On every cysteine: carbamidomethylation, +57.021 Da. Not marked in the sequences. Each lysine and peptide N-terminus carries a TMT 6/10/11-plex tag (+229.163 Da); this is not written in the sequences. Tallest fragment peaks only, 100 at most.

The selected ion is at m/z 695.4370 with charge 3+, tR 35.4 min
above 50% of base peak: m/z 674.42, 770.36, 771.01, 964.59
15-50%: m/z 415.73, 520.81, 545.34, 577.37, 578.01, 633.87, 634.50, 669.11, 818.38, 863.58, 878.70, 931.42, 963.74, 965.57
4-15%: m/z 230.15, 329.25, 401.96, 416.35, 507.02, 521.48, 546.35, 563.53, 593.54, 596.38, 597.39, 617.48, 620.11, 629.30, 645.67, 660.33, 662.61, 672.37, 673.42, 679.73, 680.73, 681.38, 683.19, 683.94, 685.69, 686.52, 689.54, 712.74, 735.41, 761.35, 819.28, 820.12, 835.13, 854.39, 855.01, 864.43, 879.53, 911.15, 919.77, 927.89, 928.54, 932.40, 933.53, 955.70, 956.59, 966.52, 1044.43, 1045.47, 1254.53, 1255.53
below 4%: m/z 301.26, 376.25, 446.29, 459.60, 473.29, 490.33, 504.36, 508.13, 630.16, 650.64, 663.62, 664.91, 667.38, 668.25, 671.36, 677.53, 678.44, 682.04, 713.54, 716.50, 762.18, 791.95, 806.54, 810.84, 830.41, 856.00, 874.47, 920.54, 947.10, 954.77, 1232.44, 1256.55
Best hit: VSGKPLLIGTDVSLAR 0.99
Chemical formula: C88[13C]8H168N22[15N]2O26
Calculated mass: 2083.2771 Da
Error: +5.8 ppm
Explained intensity: 41%
Bonds covered: 13 of 15
Protein: DDB1- and CUL4-associated factor 1 (DCAF1, Q9Y4B6)
Organism: Homo sapiens
Residues whose order the peaks leave open: P5-L6, L14-A15
Ions assigned: 301.26 (a1), 329.25 (b1), 415.73 (b4++), 416.35 (b2), 446.29 (y4), 473.29 (b3), 520.81 (b6++), 545.34 (y5), 546.35 (y5 isotope), 577.37 (b7++), 633.87 (b8++), 660.33 (y6), 662.61 (b9++), 689.54 (precursor-H2O+++), 761.35 (y7), 762.18 (y7 isotope), 770.36 (b11++), 806.54 (y13++), 818.38 (y8), 819.28 (y8 isotope), 820.12 (b12++), 830.41 (b4), 835.13 (y14++), 855.01 (b13-NH3++ or b13-H2O++), 863.58 (b13++), 878.70 (y15++), 931.42 (y9), 932.40 (y9 isotope), 955.70 (b15++), 1044.43 (y10), 1045.47 (y10 isotope), 1254.53 (y12), 1255.53 (y12 isotope)

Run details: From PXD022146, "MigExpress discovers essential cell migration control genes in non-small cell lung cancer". Sampled organism(s): Homo sapiens. The sample: material: cultured cells (cell lysate); medium: RPMI with 10% FBS. The proteins underwent trypsin digestion. Setup: Orbitrap Fusion Lumos, CID. Fragments were measured at unit resolution, so match them within 0.5 m/z.